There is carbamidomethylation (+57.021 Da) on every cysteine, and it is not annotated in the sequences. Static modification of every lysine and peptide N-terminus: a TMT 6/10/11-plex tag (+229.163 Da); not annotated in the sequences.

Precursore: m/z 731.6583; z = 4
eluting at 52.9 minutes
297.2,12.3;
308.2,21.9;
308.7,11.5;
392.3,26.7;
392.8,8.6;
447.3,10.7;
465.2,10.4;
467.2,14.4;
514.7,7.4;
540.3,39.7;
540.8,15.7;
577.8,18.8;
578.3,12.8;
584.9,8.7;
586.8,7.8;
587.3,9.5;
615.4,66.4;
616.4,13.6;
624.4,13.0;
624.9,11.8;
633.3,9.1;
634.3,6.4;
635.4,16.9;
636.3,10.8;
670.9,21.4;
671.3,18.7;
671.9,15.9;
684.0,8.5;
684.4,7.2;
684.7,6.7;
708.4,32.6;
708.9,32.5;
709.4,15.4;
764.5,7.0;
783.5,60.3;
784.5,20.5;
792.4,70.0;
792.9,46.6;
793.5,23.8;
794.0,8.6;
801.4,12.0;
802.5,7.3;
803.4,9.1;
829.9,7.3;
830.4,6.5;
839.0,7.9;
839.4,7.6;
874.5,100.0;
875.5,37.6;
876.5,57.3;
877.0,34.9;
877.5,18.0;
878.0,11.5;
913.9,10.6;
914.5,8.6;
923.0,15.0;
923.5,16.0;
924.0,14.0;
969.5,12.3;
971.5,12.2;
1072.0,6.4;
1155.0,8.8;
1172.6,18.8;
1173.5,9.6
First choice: AGPPPGPAPGSGPAPAPAPAPAQPAPAAK
Match confidence: very likely
Monoisotopic mass: 2922.6122 Da
Explained intensity: 55%
Cleavages seen: 9 of 28
Protein match: Beta-crystallin B1 (CRYBB1, P07318)
Interpreted peaks:
297.2,12.3 (unknown);
308.2,21.9 (y4^2);
308.7,11.5 (unknown);
392.3,26.7 (y6^2);
392.8,8.6 (unknown);
447.3,10.7 (y2);
465.2,10.4 (unknown);
467.2,14.4 (unknown);
514.7,7.4 (unknown);
540.3,39.7 (y9^2);
540.8,15.7 (unknown);
577.8,18.8 (unknown);
578.3,12.8 (unknown);
584.9,8.7 (unknown);
586.8,7.8 (unknown);
587.3,9.5 (unknown);
615.4,66.4 (y4);
616.4,13.6 (y4 iso1);
624.4,13.0 (y11^2);
624.9,11.8 (unknown);
633.3,9.1 (unknown);
634.3,6.4 (unknown);
635.4,16.9 (unknown);
636.3,10.8 (unknown);
670.9,21.4 (b14^2);
671.3,18.7 (unknown);
671.9,15.9 (unknown);
684.0,8.5 (unknown);
684.4,7.2 (unknown);
684.7,6.7 (unknown);
708.4,32.6 (y13^2);
708.9,32.5 (unknown);
709.4,15.4 (unknown);
764.5,7.0 (unknown);
783.5,60.3 (y6);
784.5,20.5 (y6 iso1);
792.4,70.0 (y15^2);
792.9,46.6 (unknown);
793.5,23.8 (unknown);
794.0,8.6 (unknown);
801.4,12.0 (unknown);
802.5,7.3 (unknown);
803.4,9.1 (b7 or b17^2);
829.9,7.3 (b18-H2O^2);
830.4,6.5 (unknown);
839.0,7.9 (b18^2);
839.4,7.6 (unknown);
874.5,100.0 (b8);
875.5,37.6 (b8 iso1);
876.5,57.3 (y17^2);
877.0,34.9 (unknown);
877.5,18.0 (unknown);
878.0,11.5 (unknown);
913.9,10.6 (unknown);
914.5,8.6 (unknown);
923.0,15.0 (unknown);
923.5,16.0 (b20^2);
924.0,14.0 (unknown);
969.5,12.3 (unknown);
971.5,12.2 (b9 or b21^2);
1072.0,6.4 (unknown);
1155.0,8.8 (b25^2);
1172.6,18.8 (b12);
1173.5,9.6 (b12 iso1)

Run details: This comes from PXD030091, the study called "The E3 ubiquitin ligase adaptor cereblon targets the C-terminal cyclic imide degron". Species listed for the study: Homo sapiens and Bos taurus. Sample conditions: material: eye lens; extract: tryptic peptides, high-pH reversed-phase fraction; fraction: 4. Proteolytic enzyme: trypsin. Acquisition: CID on Orbitrap Fusion Lumos. Fragment m/z values are accurate only to about 0.5.